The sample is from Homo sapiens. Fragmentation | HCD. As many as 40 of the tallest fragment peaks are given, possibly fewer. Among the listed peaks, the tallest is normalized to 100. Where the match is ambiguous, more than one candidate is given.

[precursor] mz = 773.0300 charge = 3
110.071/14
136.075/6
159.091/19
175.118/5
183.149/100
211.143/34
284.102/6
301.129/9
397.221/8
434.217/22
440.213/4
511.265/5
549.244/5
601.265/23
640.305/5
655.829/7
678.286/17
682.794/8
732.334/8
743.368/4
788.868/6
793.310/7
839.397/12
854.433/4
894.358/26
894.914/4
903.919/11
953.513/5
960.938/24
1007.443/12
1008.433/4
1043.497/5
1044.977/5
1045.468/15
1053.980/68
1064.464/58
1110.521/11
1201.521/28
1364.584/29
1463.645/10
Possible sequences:
1. PIWNETLVYHGITDEDMQR, 0.99
Modified residues: none; Molecular formula: C102H153N27O33S; Intensity explained: 96%; From protein: Rabphilin-3A (RPH3A, Q9Y2J0); Position in protein: 457-475; Species: Homo sapiens; Precursor neutral mass: 2316.068 Da; Order not fixed by the main ion series: M17-Q18
Explained peaks: a2 = 183.149; y17++ = 1053.980; y9 = 1064.464; b2 = 211.143; y11 = 1364.584; y10 = 1201.521; y7 = 894.358; y16++ = 960.938; y10++ = 601.265; y3 = 434.217; Imm-W = 159.091; y5 = 678.286; y17-NH3++ = 1045.468; Imm-H = 110.071; y14++ = 839.397; y8 = 1007.443; y15++ = 903.919; y18++ = 1110.521; y12 = 1463.645; internal-WN = 301.129; y11++ = 682.794; b3 = 397.221; y12++ = 732.334; y6 = 793.310; b11++ = 655.829; y13++ = 788.868; Imm-Y = 136.075; y1 = 175.118; b4 = 511.265; b5 = 640.305; b8 = 953.513; y4 = 549.244; y17-H2O++ = 1044.977; b7 = 854.433; y15-H2O++ = 894.914